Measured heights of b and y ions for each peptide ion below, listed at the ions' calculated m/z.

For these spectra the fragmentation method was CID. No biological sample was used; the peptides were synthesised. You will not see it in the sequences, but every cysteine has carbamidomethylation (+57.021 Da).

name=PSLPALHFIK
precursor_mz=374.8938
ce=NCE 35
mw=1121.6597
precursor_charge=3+
# Product m/z, Abund, Ion
130.602, 4, y2 2+
147.113, 6, y1
185.092, 6, b2
260.197, 2, y2
272.666, 20, y4 2+
298.176, 6, b3
329.208, 6, y5 2+
358.708, 20, b7 2+
364.726, 2, y6 2+
395.229, 2, b4
407.265, 18, y3
413.253, 100, y7 2+
432.242, 31, b8 2+
466.266, 12, b5
469.795, 36, y8 2+
488.784, 11, b9 2+
513.311, 29, y9 2+
544.324, 20, y4
579.350, 7, b6
657.408, 5, y5
728.445, 3, y6
825.498, 11, y7
863.477, 2, b8

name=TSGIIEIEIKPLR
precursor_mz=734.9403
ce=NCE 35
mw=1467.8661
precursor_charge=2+
# Product m/z, Abund, Ion
246.108, 5, b3
359.193, 13, b4
385.256, 51, y3
434.784, 5, y7 2+
472.277, 9, b5
499.306, 6, y8 2+
513.351, 49, y4
542.816, 1, b10 2+
555.848, 43, y9 2+
601.319, 17, b6
612.390, 9, y10 2+
626.435, 52, y5
640.900, 46, y11 2+
684.417, 10, y12 2+
714.403, 12, b7
755.477, 75, y6
843.446, 26, b8
868.561, 71, y7
956.530, 21, b9
997.604, 100, y8
1084.625, 3, b10
1110.688, 81, y9
1223.772, 1, y10
1280.794, 4, y11
1294.762, 4, b12

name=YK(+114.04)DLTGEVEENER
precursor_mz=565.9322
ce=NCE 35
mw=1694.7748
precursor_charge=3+
# Product m/z, Abund, Ion
175.119, 2, y1
261.121, 8, b3 2+
274.127, 2, y4 2+
304.162, 6, y2
338.648, 9, y5 2+
368.187, 1, b5 2+
388.183, 41, y6 2+
396.698, 2, b6 2+
406.208, 5, b2
418.204, 21, y3
452.704, 11, y7 2+
461.219, 29, b7 2+
481.215, 10, y8 2+
510.753, 57, b8 2+
521.235, 2, b3
531.739, 2, y9 2+
547.247, 58, y4
575.275, 10, b9 2+
634.320, 6, b4
639.796, 14, b10 2+
645.794, 2, y11 2+
676.290, 100, y5
696.818, 4, b11 2+
735.367, 17, b5
761.339, 6, b12 2+
775.358, 21, y6
792.389, 6, b6
904.401, 2, y7
921.431, 48, b7
961.422, 1, y8
1020.500, 9, b8

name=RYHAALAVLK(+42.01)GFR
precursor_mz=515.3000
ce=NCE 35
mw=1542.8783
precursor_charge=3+
# Product m/z, Abund, Ion
175.119, 3, y1
264.638, 4, b4 2+
275.161, 3, y4 2+
300.156, 13, b5 2+
322.187, 14, y2
331.703, 10, y5 2+
356.698, 23, b6 2+
379.209, 56, y3
381.237, 11, y6 2+
392.217, 61, b7 2+
416.756, 5, y7 2+
441.751, 35, b8 2+
457.231, 3, b3
473.298, 2, y8 2+
498.293, 31, b9 2+
508.816, 2, y9 2+
528.268, 1, b4
549.314, 31, y4
583.346, 100, b10 2+
599.305, 7, b5
611.856, 29, b11 2+
612.864, 2, y11 2+
662.398, 32, y5
685.391, 15, b12 2+
712.389, 5, b6
761.467, 16, y6
783.426, 10, b7
832.504, 10, y7
882.494, 7, b8
945.588, 3, y8
995.578, 1, b9

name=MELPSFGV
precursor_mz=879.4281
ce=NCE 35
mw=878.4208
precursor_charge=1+
# Product m/z, Abund, Ion
322.176, 4, y3
374.174, 2, b3
409.208, 1, y4
506.261, 100, y5
558.259, 3, b5
619.345, 28, y6
705.328, 44, b6
748.388, 1, y7
762.349, 13, b7

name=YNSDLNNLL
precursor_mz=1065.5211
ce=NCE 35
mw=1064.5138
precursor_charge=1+
# Product m/z, Abund, Ion
473.272, 5, y4
480.173, 2, b4
586.356, 6, y5
593.257, 7, b5
701.383, 1, y6
707.299, 12, b6
788.415, 7, y7
821.342, 15, b7
902.458, 1, y8
934.427, 100, b8

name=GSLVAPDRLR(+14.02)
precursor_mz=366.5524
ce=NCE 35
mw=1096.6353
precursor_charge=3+
# Product m/z, Abund, Ion
145.061, 6, b2
189.135, 1, y1
229.664, 3, y3 2+
258.145, 5, b3
335.703, 7, y5 2+
357.213, 10, b4
371.222, 6, y6 2+
420.756, 100, y7 2+
428.250, 2, b5
477.298, 63, y8 2+

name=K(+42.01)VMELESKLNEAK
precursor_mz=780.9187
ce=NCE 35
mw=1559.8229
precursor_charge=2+
# Product m/z, Abund, Ion
270.181, 22, b2
347.193, 3, y3
395.227, 4, y7 2+
401.222, 19, b3
461.235, 17, y4
494.263, 3, b8 2+
516.290, 4, y9 2+
530.264, 16, b4
550.805, 1, b9 2+
574.320, 29, y5
580.812, 2, y10 2+
607.826, 4, b10 2+
643.348, 19, b5
646.332, 53, y11 2+
672.347, 5, b11 2+
695.866, 14, y12 2+
702.414, 14, y6
707.866, 6, b12 2+
772.391, 42, b6
789.446, 35, y7
859.423, 7, b7
918.489, 67, y8
987.518, 9, b8
1031.573, 66, y9
1100.602, 22, b9
1160.616, 46, y10
1214.645, 13, b10
1291.656, 100, y11
1343.688, 43, b11
1390.725, 3, y12
1414.725, 17, b12

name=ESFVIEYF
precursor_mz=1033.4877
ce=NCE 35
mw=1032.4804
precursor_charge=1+
# Product m/z, Abund, Ion
329.150, 2, y2
364.150, 2, b3
458.192, 1, y3
463.219, 5, b4
571.276, 7, y4
576.303, 20, b5
670.345, 5, y5
705.345, 33, b6
817.413, 6, y6
868.409, 100, b7
904.445, 3, y7

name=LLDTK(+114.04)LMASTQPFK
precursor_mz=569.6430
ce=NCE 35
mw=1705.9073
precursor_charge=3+
# Product m/z, Abund, Ion
227.175, 25, b2
294.181, 2, y2
310.674, 1, y5 2+
342.202, 9, b3
343.198, 3, b5 2+
354.190, 4, y6 2+
389.708, 9, y7 2+
391.234, 35, y3
399.740, 11, b6 2+
443.250, 15, b4
455.229, 22, y8 2+
465.260, 31, b7 2+
500.778, 44, b8 2+
511.771, 5, y9 2+
519.293, 17, y4
544.294, 22, b9 2+
594.818, 16, b10 2+
620.340, 23, y5
632.840, 7, y10 2+
658.848, 16, b11 2+
683.363, 18, y11 2+
685.388, 16, b5
707.372, 65, y6
740.877, 100, y12 2+
778.409, 73, y7
780.908, 21, b13 2+
797.419, 14, y13 2+
798.472, 35, b6
909.450, 12, y8
929.512, 11, b7
1000.550, 4, b8
1022.534, 2, y9

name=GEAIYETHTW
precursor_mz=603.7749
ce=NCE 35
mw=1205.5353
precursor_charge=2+
# Product m/z, Abund, Ion
187.071, 12, b2
205.097, 6, y1
258.108, 30, b3
306.145, 6, y2
371.193, 25, b4
418.682, 2, y6 2+
443.204, 11, y3
475.224, 3, y7 2+
501.730, 19, b9 2+
510.743, 10, y8 2+
534.256, 12, b5
544.251, 16, y4
575.264, 2, y9 2+
663.298, 8, b6
673.294, 24, y5
764.346, 6, b7
836.357, 100, y6
901.405, 8, b8
949.441, 14, y7
1002.453, 16, b9
1020.479, 13, y8

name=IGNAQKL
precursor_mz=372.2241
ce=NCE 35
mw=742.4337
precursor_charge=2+
# Product m/z, Abund, Ion
132.102, 15, y1
171.113, 32, b2
260.197, 20, y2
285.156, 13, b3
287.171, 9, y5 2+
306.677, 9, b6 2+
315.682, 20, y6 2+
356.193, 16, b4
388.255, 14, y3
459.293, 26, y4
484.251, 18, b5
573.336, 78, y5
612.346, 28, b6
630.357, 100, y6

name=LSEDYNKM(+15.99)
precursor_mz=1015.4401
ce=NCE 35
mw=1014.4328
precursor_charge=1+
# Product m/z, Abund, Ion
294.148, 2, y2
408.191, 15, y3
445.193, 4, b4
571.254, 30, y4
608.256, 22, b5
686.281, 41, y5
722.299, 50, b6
815.324, 32, y6
850.394, 100, b7
902.356, 4, y7